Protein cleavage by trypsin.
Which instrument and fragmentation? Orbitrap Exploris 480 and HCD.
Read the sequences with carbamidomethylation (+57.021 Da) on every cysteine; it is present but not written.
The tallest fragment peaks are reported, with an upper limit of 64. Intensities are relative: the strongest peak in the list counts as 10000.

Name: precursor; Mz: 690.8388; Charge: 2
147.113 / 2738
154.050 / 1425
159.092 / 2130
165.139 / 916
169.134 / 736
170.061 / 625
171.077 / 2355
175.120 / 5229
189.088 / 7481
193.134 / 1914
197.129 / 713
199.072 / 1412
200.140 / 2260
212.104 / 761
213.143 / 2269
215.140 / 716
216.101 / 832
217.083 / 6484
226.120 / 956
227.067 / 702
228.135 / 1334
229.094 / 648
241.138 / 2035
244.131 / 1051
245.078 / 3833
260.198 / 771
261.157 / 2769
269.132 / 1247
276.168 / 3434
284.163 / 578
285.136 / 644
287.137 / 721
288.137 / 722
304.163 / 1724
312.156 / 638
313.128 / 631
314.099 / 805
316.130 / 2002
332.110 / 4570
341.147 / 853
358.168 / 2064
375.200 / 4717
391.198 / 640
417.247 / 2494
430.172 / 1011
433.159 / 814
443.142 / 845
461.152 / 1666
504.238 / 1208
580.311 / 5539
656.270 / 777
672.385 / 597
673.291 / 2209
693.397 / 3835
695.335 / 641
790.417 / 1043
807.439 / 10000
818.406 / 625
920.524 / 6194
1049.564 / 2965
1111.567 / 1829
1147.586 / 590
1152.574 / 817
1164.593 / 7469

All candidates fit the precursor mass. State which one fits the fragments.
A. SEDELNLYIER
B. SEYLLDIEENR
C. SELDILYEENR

It is A, SEDELNLYIER. Matched ions (b and y): 12 for A, 3 for B and 3 for C.

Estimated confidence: very high
What each peak is: 175.12 [y1], 304.16 [y2], 417.25 [y3], 580.31 [y4], 693.40 [y5], 807.44 [y6], 920.52 [y7], 1049.56 [y8], 1164.59 [y9], 217.08 [b2], 332.11 [b3], 461.15 [b4], 287.14 [y2-17], 790.42 [y6-17], 199.07 [b2-18], 314.10 [b3-18], 443.14 [b4-18], 189.09 [a2], 433.16 [a4], 200.14 [internal LN-28], 227.07 [internal ED-18], 228.14 [internal LN], 245.08 [internal ED], 391.20 [internal NLY]